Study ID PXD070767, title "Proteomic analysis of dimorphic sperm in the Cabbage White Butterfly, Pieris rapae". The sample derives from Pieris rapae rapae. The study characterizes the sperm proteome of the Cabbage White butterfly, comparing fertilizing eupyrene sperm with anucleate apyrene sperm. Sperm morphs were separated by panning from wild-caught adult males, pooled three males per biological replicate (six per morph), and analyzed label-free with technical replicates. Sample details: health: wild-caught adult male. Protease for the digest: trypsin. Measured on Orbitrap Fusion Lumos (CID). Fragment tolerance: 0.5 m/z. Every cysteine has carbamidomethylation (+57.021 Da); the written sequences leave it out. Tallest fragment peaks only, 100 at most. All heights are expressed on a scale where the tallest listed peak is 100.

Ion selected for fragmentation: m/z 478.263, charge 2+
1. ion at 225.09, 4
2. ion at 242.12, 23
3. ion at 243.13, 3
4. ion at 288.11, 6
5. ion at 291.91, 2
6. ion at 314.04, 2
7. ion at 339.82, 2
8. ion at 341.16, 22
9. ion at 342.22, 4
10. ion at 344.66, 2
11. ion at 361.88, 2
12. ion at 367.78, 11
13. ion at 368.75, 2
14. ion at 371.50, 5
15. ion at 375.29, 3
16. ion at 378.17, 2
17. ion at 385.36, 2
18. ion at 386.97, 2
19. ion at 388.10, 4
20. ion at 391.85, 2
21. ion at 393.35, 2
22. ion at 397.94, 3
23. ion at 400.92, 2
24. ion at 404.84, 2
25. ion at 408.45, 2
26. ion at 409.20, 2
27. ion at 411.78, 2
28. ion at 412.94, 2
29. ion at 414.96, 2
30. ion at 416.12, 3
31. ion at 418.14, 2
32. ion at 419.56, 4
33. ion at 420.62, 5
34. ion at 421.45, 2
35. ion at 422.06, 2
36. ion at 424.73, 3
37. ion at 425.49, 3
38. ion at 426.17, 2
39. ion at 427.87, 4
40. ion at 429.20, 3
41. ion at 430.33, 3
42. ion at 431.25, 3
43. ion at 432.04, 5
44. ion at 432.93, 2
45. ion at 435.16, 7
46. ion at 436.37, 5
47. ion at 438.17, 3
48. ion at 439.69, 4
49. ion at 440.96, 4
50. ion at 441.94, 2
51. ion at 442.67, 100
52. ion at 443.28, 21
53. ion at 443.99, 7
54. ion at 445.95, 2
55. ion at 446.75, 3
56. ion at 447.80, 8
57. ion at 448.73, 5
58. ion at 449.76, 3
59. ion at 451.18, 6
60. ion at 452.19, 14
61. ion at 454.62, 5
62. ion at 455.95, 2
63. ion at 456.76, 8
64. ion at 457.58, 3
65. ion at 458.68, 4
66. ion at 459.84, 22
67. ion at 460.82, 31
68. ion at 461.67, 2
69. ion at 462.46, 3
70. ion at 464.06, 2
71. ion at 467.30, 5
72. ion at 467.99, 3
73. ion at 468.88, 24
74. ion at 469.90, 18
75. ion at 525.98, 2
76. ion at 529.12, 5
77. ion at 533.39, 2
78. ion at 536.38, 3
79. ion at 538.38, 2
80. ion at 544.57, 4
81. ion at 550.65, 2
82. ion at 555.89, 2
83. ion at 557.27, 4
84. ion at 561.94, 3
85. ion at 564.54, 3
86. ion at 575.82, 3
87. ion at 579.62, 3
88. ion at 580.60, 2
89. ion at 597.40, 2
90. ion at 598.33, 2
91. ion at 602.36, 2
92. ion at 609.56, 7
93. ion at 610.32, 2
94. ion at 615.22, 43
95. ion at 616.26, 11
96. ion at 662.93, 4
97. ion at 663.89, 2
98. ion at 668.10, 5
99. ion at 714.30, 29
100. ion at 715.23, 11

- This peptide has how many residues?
  8 residues.

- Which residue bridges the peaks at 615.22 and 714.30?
  Measured gap 99.08 versus residue mass 99.07: a match to valine (V).

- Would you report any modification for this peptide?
  None.

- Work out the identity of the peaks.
  288.11: y2 +LR, 615.22: y5 +PDD, 714.30: y6 +V, 242.12: b2 +IQ, 341.16: b3 +V, 438.17: b4 +P, 225.09: b2-NH3, 616.26: y5 isotope, 715.23: y6 isotope

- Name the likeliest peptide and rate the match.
  IQVPDDLR - 90%

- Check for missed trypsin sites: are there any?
  Zero missed sites.

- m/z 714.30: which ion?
  The peak at m/z 714.30 belongs to y6, i.e. the last 6 residues (VPDDLR), charge 1+.

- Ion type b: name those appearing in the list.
  b2, b3 and b4.

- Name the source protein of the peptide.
  cAMP-dependent protein kinase type II regulatory subunit (PIBRA_LOCUS5951, A0A9P0XBY5, Pieris brassicae), residues 9 to 16 (other genes whose proteins hold it: 1).